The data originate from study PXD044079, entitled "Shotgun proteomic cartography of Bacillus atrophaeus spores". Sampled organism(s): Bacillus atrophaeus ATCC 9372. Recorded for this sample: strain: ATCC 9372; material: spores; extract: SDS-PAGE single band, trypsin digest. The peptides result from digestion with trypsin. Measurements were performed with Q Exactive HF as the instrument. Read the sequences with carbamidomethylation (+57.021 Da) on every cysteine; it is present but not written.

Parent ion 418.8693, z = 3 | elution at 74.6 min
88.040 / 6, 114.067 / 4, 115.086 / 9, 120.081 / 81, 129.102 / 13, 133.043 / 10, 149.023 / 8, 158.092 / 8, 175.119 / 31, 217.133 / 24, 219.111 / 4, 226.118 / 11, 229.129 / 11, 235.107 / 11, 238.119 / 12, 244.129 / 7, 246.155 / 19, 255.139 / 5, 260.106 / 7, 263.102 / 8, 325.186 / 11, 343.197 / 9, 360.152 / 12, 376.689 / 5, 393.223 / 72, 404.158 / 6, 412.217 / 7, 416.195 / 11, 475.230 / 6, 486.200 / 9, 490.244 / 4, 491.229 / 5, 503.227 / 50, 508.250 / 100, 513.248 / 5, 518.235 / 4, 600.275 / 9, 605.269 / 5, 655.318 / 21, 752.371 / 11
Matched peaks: a1 at 88.04, F immonium at 120.08, C(cam) immonium at 133.04, y1-17 at 158.09, y1 at 175.12, internal FA at 219.11, b2-18 at 226.12, y2-17 at 229.13, internal FD-28 at 235.11, b2 at 244.13, y2 at 246.16, internal VC at 260.11, internal FD at 263.10, b3-18 at 325.19, b3 at 343.20, internal PFD at 360.15, y6^2 at 376.69, y3 at 393.22, a4 at 475.23, b4-17 at 486.20, y4-18 at 490.24, y4-17 at 491.23, b4 at 503.23, y4 at 508.25, b5 at 600.28, y5 at 655.32, y6 at 752.37
Possible identities:
  DKVCPFDFAR [98%]
Theoretical neutral mass: 1253.5863 Da
Cleavages seen: 8 of 9
Order not fixed by the main ion series: D1-K2